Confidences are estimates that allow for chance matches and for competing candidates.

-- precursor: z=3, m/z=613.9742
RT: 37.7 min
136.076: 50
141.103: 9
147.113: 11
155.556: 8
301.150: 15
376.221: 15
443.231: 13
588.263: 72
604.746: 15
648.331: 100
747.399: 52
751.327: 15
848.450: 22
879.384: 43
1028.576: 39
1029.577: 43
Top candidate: (cam)-KDTGEYQLTVSNAAGTK
Assignment confidence: fair
Alternative assignments: none
Peak annotations:
y1	147.113
y4	376.221
y7	648.331
y8	747.399
y9	848.450
b2	301.150
b5	588.263
b6	751.327
b7	879.384
immonium Y	136.076

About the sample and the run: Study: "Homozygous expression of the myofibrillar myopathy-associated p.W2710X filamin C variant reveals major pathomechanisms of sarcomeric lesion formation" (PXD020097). Sample source (organism): Mus musculus. Sample conditions: material: soleus muscle fiber sarcoplasm, laser-microdissected; extract: tryptic digest. Digested with trypsin. Tandem mass spectra were obtained on Q Exactive.